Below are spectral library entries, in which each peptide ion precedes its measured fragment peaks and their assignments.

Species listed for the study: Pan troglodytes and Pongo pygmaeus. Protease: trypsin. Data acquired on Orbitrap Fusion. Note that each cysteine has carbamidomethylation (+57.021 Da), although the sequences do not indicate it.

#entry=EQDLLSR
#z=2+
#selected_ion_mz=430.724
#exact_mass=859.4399
#Ion m/z  I(rel)  ion
748.344  44
748.323  190
731.411  19  y6
731.387  11
714.390  14
714.372  81  y6-NH3
691.305  21
603.344  999  y5
585.332  25  y5-H2O
536.270  10
488.319  345  y4
468.208  125  b4-H2O
451.181  18
440.211  165
423.186  95
422.204  15
375.235  833  y3
373.136  12  b3
357.222  17  y3-H2O
357.199  36  y6-H2O^2
356.109  10  b3-NH3
355.123  495  b3-H2O
354.451  23
338.098  61
327.126  11
314.786  11
262.150  681  y2
258.107  42  b2
245.122  26  y2-NH3
241.083  44  b2-NH3
240.097  334  b2-H2O
229.117  16  internal DL
223.071  38
222.087  13
212.105  98
204.890  10
201.123  62  internal LS
195.076  41
175.120  103  y1
167.082  10
147.076  50
129.065  159
102.054  53  a1
$$$$
Posterior probability: 0.99

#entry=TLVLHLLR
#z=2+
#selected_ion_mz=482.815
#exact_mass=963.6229
#Ion m/z  I(rel)  ion
1302.689  125
1114.620  56
1082.596  19
1033.415  19
1003.526  16
968.519  19
964.646  159
964.612  181
945.459  19
938.457  19
928.473  19
908.505  19
906.486  19
896.482  47
863.585  107  y7
863.569  61
856.417  40
780.458  28
779.381  28
778.431  28
765.466  31
751.458  28
750.528  177
750.498  999  y6
733.482  28  y6-NH3
722.367  57
719.372  40
714.391  29
704.372  50
677.444  43  b6
651.445  215
651.423  720  y5
642.369  48
596.749  31
591.286  47
564.364  36
538.356  294
538.340  487  y4
536.280  45
535.719  33
520.296  81
519.294  43
504.243  31
494.284  39
453.241  36
440.216  33
404.218  92
401.301  74
401.282  122  y3
350.224  47
346.226  38
326.220  55  y5^2
314.207  280  b3
269.683  101
265.107  39
235.109  47
215.141  427  b2
215.129  102
200.142  47
199.182  75
197.129  38  b2-H2O
187.151  173
187.143  613  a2
185.169  50
175.119  122  y1
173.133  47
171.087  38
159.091  38
158.093  38  y1-NH3
157.096  38
145.092  40
144.082  85
136.078  83
130.098  38
129.101  38
120.081  94
110.070  93  imm(H)
101.071  38
$$$$
Posterior probability: 0.99

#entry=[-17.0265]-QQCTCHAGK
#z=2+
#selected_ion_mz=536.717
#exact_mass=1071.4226
#Ion m/z  I(rel)  ion
1072.429  272  parent
944.381  15  y8-NH3
944.312  22
926.325  30  b8
909.315  15  b8-NH3
870.304  15
869.266  22
833.356  44
833.338  36  y7
815.358  12
798.260  37  b6
782.243  15
770.283  24
707.259  17
673.351  24
673.305  94  y6
673.285  29
655.291  15  y6-H2O
573.254  22
572.268  37  y5
555.213  15
528.206  48  parent-NH3^2
525.229  15
503.103  51
454.850  24
441.761  24
429.155  22
415.040  324
412.230  28  y4
410.161  22
408.636  29
400.129  36  b3
392.147  22
357.062  26
355.071  22
341.018  133
326.963  60
281.051  999
275.173  59  y3
240.098  44  b2
223.066  51
221.083  29
204.137  58  y2
147.115  37  y1
147.068  132
133.043  65  imm(C(cam))
129.068  37
$$$$
Posterior probability: 0.99

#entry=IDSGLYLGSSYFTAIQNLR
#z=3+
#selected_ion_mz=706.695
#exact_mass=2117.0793
#Ion m/z  I(rel)  ion
1138.517  135
1125.606  472  y9
1120.523  112
1093.558  153
1006.460  135
962.527  607  y8
957.466  135
951.428  135
944.538  270  y8-H2O
827.451  135
816.485  472
815.457  674
812.333  153
800.405  153
779.346  135
762.403  191  b7
745.331  135
734.393  135
714.431  999  y6
714.319  202
649.316  405  b6
644.398  423
643.416  271
643.368  405
626.354  137  y5-NH3
621.328  202  a6
536.244  259
530.296  474  y4
472.237  202
442.220  135
403.209  240
403.156  135
402.250  135  y3
393.198  337
377.150  153
373.178  220  b4
355.153  135
334.175  202  internal GLY
320.168  135
288.204  135  y2
258.145  337  internal SGL
251.100  135  internal SY
249.154  202
229.117  270  b2
215.112  135
201.123  135  a2
167.083  135
145.091  202
136.076  528  imm(Y)
120.082  202  imm(F)
$$$$
Posterior probability: 0.99